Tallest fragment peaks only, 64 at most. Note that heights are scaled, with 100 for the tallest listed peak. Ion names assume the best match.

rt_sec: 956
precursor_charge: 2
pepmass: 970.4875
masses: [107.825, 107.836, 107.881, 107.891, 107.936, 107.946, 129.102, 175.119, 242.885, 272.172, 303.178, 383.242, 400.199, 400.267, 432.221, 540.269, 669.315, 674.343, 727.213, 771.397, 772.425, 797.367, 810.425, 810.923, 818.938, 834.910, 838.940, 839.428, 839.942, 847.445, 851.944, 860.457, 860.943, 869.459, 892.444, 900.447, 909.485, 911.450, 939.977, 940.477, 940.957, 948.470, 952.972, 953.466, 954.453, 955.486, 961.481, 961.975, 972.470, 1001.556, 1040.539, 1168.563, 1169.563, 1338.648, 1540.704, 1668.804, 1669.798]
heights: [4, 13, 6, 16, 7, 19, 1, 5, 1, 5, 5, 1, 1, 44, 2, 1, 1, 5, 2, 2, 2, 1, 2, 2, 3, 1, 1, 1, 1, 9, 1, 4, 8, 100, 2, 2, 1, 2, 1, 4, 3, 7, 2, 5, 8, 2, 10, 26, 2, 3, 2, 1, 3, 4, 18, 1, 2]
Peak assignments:
ion	m/z
y1	175.119
y2	272.172
y3	400.267
y7	772.425
y8	909.485
y9	1040.539
y10	1169.563
y14(2+)	818.938
y15(2+)	869.459
b7	771.397
b8	900.447
b10	1168.563
b12	1338.648
b14	1540.704
b15	1668.804
b15(2+)	834.910
y3-17	383.242
y14-17(2+)	810.425
y15-18(2+)	860.457
y15-17(2+)	860.943
precursor-18(2+)	961.481
precursor-17(2+)	961.975
y14-17(2+) M+1	810.923
b15 M+1	1669.798
Peptide: SDTPTIREMHGLSDKPR
Certainty: secure
Runners-up: none
Elemental formula: C80H134N26O28S; Calculated mass: 1938.9582 Da; Error: +1.2 ppm; Intensity explained: 64%; Bond coverage: 10 of 16; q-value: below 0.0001; From protein: DNA-directed RNA polymerase subunit beta' (rpoC, B2UQY1); Position in protein: 2-18; Order taken from the database: S1-D2, P4-R7, G11-L12, S13-D14

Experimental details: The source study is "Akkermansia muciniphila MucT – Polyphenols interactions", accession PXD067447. This one is from Akkermansia muciniphila ATCC BAA-835. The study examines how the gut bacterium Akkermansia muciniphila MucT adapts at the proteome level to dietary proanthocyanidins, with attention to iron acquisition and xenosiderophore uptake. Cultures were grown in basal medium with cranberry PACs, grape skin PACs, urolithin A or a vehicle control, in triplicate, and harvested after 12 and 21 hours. The proteins underwent trypsin digestion. The spectra come from Orbitrap Exploris 480, and fragmentation was by HCD.